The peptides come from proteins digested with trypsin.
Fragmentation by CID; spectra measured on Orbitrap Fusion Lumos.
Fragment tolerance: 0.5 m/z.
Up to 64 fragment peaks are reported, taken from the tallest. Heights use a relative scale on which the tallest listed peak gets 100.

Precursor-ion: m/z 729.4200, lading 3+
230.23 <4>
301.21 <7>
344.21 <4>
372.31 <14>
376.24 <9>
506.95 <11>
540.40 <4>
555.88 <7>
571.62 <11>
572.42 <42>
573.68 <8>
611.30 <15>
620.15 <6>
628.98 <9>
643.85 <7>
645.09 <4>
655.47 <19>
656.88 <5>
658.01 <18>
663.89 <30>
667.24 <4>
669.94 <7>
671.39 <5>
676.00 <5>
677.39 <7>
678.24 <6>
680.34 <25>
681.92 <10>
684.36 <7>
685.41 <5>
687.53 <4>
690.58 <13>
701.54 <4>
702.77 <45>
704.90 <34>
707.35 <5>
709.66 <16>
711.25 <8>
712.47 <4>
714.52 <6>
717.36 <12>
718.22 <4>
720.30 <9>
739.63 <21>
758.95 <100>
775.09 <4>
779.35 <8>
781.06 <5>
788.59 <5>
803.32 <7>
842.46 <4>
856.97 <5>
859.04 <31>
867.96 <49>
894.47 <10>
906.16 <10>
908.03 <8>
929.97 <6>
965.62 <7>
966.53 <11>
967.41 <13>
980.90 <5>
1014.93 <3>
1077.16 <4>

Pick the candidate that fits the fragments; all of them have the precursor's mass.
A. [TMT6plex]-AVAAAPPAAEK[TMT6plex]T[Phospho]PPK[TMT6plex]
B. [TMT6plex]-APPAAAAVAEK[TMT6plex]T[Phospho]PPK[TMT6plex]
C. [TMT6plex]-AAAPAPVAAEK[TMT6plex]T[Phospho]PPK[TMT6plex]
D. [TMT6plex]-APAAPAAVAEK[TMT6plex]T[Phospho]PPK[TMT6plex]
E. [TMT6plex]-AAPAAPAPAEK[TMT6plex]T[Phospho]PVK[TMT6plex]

Answer: E ([TMT6plex]-AAPAAPAPAEK[TMT6plex]T[Phospho]PVK[TMT6plex]). b and y ions matched: 6 for A, 8 for B, 11 for C, 10 for D and 17 for E.

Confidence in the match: confident
Assignments: b12-H3PO4 2+ (758.95), y3 (572.42), y8 2+ (704.90), y13-H3PO4 2+ or y12 2+ (859.04), a6 (680.34), y10-H3PO4 2+ or y9 2+ (739.63), y4-H3PO4 or y8-H3PO4 2+ (655.47), b5 (611.30), b2 (372.31), b11 2+ (717.36), y5-H3PO4 2+ (506.95), y14-H3PO4 2+ (894.47), b14 2+ (906.16), y1 (376.24), b7 (779.35), y13 2+ (908.03), b1 (301.21), y5 2+ (555.88), y10 2+ (788.59), y11-H3PO4 2+ (775.09), b4 (540.40), a2 (344.21)